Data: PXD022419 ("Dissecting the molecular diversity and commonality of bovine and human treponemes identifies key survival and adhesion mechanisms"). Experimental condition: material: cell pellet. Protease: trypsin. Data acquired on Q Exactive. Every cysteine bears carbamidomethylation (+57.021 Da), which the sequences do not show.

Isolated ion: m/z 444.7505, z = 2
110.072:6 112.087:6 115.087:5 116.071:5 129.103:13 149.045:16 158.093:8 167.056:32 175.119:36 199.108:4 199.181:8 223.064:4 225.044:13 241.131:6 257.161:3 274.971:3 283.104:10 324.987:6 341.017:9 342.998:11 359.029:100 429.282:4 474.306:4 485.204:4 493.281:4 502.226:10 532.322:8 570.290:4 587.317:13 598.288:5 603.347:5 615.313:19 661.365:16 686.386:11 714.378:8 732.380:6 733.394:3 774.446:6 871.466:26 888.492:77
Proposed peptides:
1. REESLVR [0.99]
Modified residues: none
Chemical formula: C36H65N13O13
Theoretical neutral mass: 887.4825 Da
Explained intensity: 39%
Backbone bonds with an ion: 5 of 6
Protein: RNA-binding protein KhpB (khpB, A0AA87TFL8)
Position in protein: 161-167
What each peak is: 112.087 = imm. R-NH3 | 158.093 = y1-NH3 | 175.119 = y1 | 257.161 = y2-NH3 | 474.306 = y4 | 485.204 = b4-NH3 | 502.226 = b4 | 587.317 = a5 | 598.288 = b5-NH3 | 603.347 = y5 | 615.313 = b5 | 686.386 = a6 | 714.378 = b6 | 888.492 = precursor